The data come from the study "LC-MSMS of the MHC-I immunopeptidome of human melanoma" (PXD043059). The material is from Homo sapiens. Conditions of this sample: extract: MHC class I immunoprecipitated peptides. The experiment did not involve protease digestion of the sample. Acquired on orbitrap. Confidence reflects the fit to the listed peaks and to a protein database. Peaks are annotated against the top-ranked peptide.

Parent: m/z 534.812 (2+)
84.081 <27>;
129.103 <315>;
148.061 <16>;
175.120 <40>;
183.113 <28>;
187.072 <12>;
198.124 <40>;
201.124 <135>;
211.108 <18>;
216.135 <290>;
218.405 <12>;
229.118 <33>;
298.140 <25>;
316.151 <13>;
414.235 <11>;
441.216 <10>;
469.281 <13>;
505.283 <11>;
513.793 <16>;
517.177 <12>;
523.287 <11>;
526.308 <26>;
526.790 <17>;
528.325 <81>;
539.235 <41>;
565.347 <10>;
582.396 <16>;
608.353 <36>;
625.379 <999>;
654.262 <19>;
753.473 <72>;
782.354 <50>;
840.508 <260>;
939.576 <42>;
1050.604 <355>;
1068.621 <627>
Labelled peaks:
175.120,y1 +R
528.325,y4 +PKQ
625.379,y5 +P
753.473,y6 +K
840.508,y7 +S
939.576,y8 +V
229.118,b2 +EV
316.151,b3 +S
608.353,y5-17
211.108,b2-18
298.140,b3-18
523.287,b5-18
201.124,a2
1068.621,parent
198.124,int(SK-18)
216.135,int(SK)
84.081,immonium K-17
Rank 1: EVSKPPKQR, 99%
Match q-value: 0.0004
Protein match: Axin-2 (AXIN2, Q9Y2T1)
Protein positions: 706-714
Protein's organism: Homo sapiens
Measured neutral mass: 1067.609 Da